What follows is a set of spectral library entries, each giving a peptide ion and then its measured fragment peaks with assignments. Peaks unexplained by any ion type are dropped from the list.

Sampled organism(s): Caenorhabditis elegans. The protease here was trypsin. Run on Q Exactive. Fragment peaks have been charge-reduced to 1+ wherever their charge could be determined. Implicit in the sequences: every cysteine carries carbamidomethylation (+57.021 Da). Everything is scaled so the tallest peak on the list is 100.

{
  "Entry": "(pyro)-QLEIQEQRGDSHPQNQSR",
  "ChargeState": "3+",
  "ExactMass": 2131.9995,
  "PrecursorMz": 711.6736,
  "Mz": [729.363, 1180.553, 1666.764, 953.456, 1404.652, 1267.583, 225.098, 706.330, 197.129, 769.852, 175.119, 504.250, 354.165, 356.670, 825.374, 632.309, 225.123, 693.824, 226.118, 890.437, 416.190],
  "I": [100, 24, 22, 20, 19, 12, 10, 6, 3, 3, 3, 3, 3, 3, 2, 2, 2, 2, 2, 2, 2],
  "ion": ["y6", "b10", "y14", "y8", "b12", "b11", "SH internal", "b6-H2O", "a2", "y13^2", "y1", "y4", "b3", "y6-NH3^2", "y14-NH3^2", "y5", "b2", "b12-H2O^2", "PQ internal", "y15^2", "RGDS internal"]
}
ID confidence: confident

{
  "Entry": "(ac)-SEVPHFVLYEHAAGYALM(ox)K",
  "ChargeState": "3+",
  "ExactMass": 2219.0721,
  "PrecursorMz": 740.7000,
  "Mz": [241.081, 1862.923, 259.092, 1799.924, 147.113, 294.147, 840.427, 838.407, 769.390, 1798.931, 1380.659, 358.162, 1813.862, 1243.602, 705.391, 481.255, 776.427, 382.185, 592.273, 698.352, 1742.811, 330.164, 594.335, 951.485, 814.912],
  "I": [100, 79, 44, 37, 26, 23, 22, 20, 19, 18, 18, 16, 16, 16, 13, 13, 13, 12, 12, 12, 12, 12, 9, 9, 8],
  "ion": ["b2-H2O", "y16", "b2", "y16-CH4SO isotope", "y1", "y2", "y8", "b7", "y7", "y16-CH4SO", "b11", "b3", "b16", "b10", "y7-CH4SO", "VPHF internal", "y8-CH4SO", "PHF internal", "b5", "y6", "b15", "a3", "PHFVL internal", "b8", "y14^2"]
}
ID confidence: confident